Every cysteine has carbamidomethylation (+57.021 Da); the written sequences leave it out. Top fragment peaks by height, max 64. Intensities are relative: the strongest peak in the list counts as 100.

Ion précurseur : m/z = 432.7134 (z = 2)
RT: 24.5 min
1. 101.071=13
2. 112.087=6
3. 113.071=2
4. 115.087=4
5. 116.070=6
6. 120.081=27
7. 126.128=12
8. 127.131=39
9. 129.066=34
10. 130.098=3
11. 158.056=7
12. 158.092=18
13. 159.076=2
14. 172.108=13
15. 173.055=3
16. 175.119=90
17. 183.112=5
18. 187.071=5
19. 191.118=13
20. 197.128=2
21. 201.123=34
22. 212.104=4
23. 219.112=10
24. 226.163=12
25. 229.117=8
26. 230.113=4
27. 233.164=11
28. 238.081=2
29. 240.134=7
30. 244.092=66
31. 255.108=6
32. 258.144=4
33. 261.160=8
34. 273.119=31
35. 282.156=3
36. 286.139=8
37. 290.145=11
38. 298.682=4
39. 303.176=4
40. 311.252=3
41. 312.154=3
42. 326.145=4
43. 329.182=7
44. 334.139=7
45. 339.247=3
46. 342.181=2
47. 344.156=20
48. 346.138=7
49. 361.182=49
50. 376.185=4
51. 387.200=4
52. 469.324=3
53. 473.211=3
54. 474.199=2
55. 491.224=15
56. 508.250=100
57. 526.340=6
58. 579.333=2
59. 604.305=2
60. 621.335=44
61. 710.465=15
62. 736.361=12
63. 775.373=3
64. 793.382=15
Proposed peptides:
* AGDLFADR | 0.99
Mods: none
Mass error: -1.7 ppm
Bond coverage: 7 of 7
Protein match: O-methyltransferase family 2 (KCV87_04075, A0A1U9Y7P9)
Protein's organism: Actinosynnema pretiosum
Measured neutral mass: 863.412 Da
Residues the ladder does not order: none
Peaks accounted for: 101.071: a2, 112.087: R-NH3 immonium, 120.081: F immonium, 129.066: b2, 158.092: y1-NH3, 159.076: AD-CO internal, 173.055: GD internal, 175.119: y1, 187.071: AD internal, 191.118: FA-CO internal, 201.123: DL-CO internal, 219.112: FA internal, 229.117: DL internal, 233.164: LF-CO internal, 244.092: b3, 261.160: LF internal, 273.119: y2-NH3, 286.139: GDL internal, 290.145: y2, 334.139: FAD internal, 344.156: y3-NH3, 361.182: y3, 376.185: DLF internal, 491.224: y4-NH3, 508.250: y4, 604.305: y5-NH3, 621.335: y5, 736.361: y6, 775.373: y7-H2O, 793.382: y7

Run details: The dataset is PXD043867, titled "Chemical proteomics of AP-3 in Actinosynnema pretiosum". The sample material stems from Actinosynnema pretiosum. Conditions of this sample: strain: ATCC 31280; material: mycelium cell lysate; genotype: wild type; extract: photoaffinity probe pull-down, streptavidin enrichment; tmt mix: dead-YNE control probe (126) and QG-YNE AP-3 probe (127). Proteins were proteolysed with trypsin. Instrument = Orbitrap Fusion Lumos; fragmentation = HCD.